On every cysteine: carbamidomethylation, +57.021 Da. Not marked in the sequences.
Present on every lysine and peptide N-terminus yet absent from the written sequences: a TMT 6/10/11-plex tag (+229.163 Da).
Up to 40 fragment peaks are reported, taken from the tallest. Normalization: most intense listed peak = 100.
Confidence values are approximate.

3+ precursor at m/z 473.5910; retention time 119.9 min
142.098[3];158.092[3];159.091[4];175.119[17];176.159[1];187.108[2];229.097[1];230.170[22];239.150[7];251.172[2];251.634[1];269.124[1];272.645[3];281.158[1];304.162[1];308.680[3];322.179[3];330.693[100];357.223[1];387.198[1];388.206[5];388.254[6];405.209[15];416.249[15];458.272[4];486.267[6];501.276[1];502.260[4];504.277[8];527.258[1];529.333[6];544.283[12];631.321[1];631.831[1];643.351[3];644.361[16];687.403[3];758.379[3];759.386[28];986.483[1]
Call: WIDDVRTER
Estimated confidence: 99%
PTMs: only the fixed ones
Formula: C59[13C]4H100N17[15N]O19
Monoisotopic mass: 1417.7517 Da
Error: -0.3 ppm
Explained intensity: 88%
Bonds covered: 8 of 8
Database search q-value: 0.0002
Fragment annotation:
142.098[3] none;158.092[3] y1-NH3;159.091[4] Imm-W;175.119[17] y1;176.159[1] none;187.108[2] none;229.097[1] none;230.170[22] cleaved tag;239.150[7] none;251.172[2] none;251.634[1] none;269.124[1] none;272.645[3] y4-NH3++;281.158[1] y4++;304.162[1] y2;308.680[3] none;322.179[3] y5-NH3++;330.693[100] y5++;357.223[1] internal VRT;387.198[1] y3-H2O;388.206[5] y6++;388.254[6] a1;405.209[15] y3;416.249[15] b1;458.272[4] none;486.267[6] internal VRTE;501.276[1] none;502.260[4] y8++;504.277[8] none;527.258[1] none;529.333[6] b2;544.283[12] y4-NH3;631.321[1] none;631.831[1] none;643.351[3] y5-NH3;644.361[16] b3;687.403[3] none;758.379[3] y6-NH3;759.386[28] b4;986.483[1] y8-NH3

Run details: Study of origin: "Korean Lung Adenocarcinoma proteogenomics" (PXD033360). Sample origin: Homo sapiens. Experimental condition: material: lung tissue; clinical group: never-smoker lung adenocarcinoma without EGFR or ALK alteration; extract: tryptic peptides, high-pH reversed-phase fraction, global proteome; fraction: 13. The proteins underwent trypsin digestion. MS2 spectra: HCD, acquired on Q Exactive.